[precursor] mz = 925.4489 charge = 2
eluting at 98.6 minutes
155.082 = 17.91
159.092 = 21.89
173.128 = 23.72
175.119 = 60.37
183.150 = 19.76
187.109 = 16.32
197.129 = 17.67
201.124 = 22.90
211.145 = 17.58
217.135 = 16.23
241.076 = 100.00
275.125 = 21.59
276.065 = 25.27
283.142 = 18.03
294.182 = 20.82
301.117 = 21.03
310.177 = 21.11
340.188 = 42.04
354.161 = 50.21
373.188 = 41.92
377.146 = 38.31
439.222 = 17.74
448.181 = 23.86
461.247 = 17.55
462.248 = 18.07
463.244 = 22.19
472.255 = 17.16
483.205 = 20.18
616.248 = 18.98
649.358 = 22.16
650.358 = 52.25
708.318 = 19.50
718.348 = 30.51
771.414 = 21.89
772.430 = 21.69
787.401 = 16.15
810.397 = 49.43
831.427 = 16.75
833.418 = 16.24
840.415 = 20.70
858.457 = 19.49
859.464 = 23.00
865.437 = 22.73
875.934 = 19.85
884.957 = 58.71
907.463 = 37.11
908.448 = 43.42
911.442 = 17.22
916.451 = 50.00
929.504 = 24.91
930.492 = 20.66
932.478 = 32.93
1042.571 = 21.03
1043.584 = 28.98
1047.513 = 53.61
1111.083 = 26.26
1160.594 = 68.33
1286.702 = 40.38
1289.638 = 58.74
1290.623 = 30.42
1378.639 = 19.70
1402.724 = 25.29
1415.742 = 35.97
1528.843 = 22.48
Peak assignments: {"175.119": "y(1)", "718.348": "y(7)", "831.427": "y(8)", "932.478": "y(9)", "1047.513": "y(10)", "1160.594": "y(11)", "1289.638": "y(12)", "1402.724": "y(13)", "377.146": "b(3)", "448.181": "b(4)", "916.451": "precursor-H2O++", "301.117": "internal NDA"}
Proposed peptides:
* FNDALELDTIVNASGDR [99%]
Monoisotopic mass: 1848.8854 Da; Matched intensity: 26%; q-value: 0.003; Organism: Bombyx mori; Precursor neutral mass: 1848.883 Da; Order not fixed by the main ion series: F1-D3, V11-D16

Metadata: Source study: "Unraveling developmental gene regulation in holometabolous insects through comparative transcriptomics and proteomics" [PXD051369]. The analysed material came from Bombyx mori. The sample: material: whole animal; time: pupa, day 3 post-pupation; stage: pupa. Proteolysis: trypsin. Spectra were acquired by HCD fragmentation; the instrument was Orbitrap Exploris 480.